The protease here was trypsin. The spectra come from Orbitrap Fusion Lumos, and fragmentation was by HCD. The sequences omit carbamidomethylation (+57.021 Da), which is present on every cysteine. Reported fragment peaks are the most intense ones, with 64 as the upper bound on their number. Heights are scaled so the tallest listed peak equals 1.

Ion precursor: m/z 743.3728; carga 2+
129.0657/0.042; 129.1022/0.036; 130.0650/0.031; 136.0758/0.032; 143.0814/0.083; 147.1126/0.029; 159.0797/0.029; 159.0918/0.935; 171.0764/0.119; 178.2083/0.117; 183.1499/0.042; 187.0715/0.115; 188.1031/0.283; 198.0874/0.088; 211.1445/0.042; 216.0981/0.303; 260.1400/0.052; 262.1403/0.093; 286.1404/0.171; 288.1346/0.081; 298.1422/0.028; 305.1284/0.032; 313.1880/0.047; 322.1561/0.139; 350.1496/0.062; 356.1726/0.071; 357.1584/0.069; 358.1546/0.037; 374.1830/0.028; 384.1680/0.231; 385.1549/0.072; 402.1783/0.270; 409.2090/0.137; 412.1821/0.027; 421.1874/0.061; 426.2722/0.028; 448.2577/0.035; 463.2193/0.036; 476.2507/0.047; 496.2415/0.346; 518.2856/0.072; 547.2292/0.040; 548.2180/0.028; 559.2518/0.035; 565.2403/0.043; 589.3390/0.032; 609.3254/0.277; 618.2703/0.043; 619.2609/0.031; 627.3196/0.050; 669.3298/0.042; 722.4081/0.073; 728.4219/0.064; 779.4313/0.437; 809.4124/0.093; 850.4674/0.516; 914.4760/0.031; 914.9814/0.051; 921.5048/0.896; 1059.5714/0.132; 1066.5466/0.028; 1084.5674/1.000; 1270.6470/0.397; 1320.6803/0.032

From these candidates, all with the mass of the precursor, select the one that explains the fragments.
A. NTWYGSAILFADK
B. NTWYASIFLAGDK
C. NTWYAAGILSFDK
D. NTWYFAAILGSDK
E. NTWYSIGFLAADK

Choice C (NTWYAAGILSFDK).

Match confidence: high
Assignments: 1084.5674 [y10], 159.0918 [imm(W)], 921.5048 [y9], 850.4674 [y8], 779.4313 [y7], 1270.6470 [y11], 496.2415 [y4], 216.0981 [b2], 188.1031 [a2], 609.3254 [y5], 402.1783 [b3], 384.1680 [b3-H2O], 322.1561 [int WY-CO], 409.2090 [y3], 262.1403 [y2], 198.0874 [b2-H2O], 143.0814 [int AA], 288.1346 [int TW], 722.4081 [y6], 385.1549 [b3-NH3], 350.1496 [int WY], 421.1874 [int WYA], 260.1400 [int TW-CO], 627.3196 [y11-NH3++], 313.1880 [int AAGI], 618.2703 [b5-H2O], 565.2403 [b4], 129.0657 [int AG], 547.2292 [b4-H2O], 463.2193 [int LSFD], 129.1022 [y1-H2O], 136.0758 [imm(Y)], 147.1126 [y1], 374.1830 [a3], 548.2180 [b4-NH3]
Probable second peptide in the scan: GEVLPLPEANFPSFPLPHHK, charge 3, m/z 742.73; its peaks: 187.0715 [b2], 286.1404 [b3], 518.2856 [y4], 728.4219 [y6], 1059.5714 [y9], 1320.6803 [y11]